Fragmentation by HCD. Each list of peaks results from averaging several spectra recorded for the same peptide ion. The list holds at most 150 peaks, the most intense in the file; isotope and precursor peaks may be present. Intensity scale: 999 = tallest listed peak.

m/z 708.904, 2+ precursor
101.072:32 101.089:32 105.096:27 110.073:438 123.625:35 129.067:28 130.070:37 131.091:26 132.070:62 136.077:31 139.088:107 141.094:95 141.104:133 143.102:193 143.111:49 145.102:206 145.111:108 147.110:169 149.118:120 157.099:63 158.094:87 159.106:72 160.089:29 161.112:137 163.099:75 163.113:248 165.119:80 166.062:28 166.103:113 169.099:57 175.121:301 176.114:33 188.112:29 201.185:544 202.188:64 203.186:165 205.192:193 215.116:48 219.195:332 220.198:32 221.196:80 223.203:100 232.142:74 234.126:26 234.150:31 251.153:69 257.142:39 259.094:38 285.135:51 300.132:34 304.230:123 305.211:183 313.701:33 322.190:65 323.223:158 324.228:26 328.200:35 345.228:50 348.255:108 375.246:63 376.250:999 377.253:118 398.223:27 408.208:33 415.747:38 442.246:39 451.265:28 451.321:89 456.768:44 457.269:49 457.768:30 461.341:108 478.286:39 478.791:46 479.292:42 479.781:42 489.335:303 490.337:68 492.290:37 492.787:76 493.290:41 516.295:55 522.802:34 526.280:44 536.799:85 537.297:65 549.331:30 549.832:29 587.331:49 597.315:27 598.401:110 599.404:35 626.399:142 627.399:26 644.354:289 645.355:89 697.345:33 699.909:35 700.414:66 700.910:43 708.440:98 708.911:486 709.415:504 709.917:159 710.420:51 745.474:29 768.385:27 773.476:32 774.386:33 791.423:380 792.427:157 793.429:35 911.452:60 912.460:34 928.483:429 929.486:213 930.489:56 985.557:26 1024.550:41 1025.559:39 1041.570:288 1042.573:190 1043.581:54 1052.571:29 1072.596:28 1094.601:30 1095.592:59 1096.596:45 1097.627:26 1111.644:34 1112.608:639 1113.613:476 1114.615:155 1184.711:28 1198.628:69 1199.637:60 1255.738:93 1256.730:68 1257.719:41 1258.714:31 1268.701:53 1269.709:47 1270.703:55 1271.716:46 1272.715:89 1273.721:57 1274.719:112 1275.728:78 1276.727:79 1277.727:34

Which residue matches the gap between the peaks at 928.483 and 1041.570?
Observed 113.087, residue mass 113.084, matched to leucine or isoleucine (L/I).

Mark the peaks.
101.072 internal GA-CO, 110.073 imm(H), 129.067 internal GA, 158.094 y1-NH3, 175.121 y1, 215.116 y2-NH3, 232.142 y2, 251.153 internal LH, 257.142 internal HF-CO, 285.135 internal HF, 300.132 internal GAGN, 305.211 cleaved tag, 328.200 y3-NH3, 345.228 y3, 348.255 a1, 376.250 b1, 377.253 b1 M+1, 398.223 internal LHF, 415.747 b5^2+, 442.246 y4-NH3, 451.265 b6^2+, 461.341 a2, 479.781 b7^2+, 489.335 b2, 490.337 b2 M+1, 516.295 y5, 536.799 b8^2+, 537.297 b8^2+ M+1, 587.331 y6, 598.401 a3, 599.404 a3 M+1, 626.399 b3, 627.399 b3 M+1, 644.354 y7, 645.355 y7 M+1, 699.909 parent-H2O^2+, 708.911 parent^2+, 709.415 parent^2+ M+1, 709.917 parent^2+ M+2, 710.420 parent^2+ M+3, 791.423 y8, 792.427 y8 M+1, 793.429 y8 M+2, 911.452 y9-NH3, 912.460 y9-NH3 M+1, 928.483 y9, 929.486 y9 M+1, 930.489 y9 M+2, 1024.550 y10-NH3, 1025.559 y10-NH3 M+1, 1041.570 y10, 1042.573 y10 M+1, 1043.581 y10 M+2, 1072.596 b8

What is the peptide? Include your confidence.
[iTRAQ8plex]-ALHFGAGNIGR 99%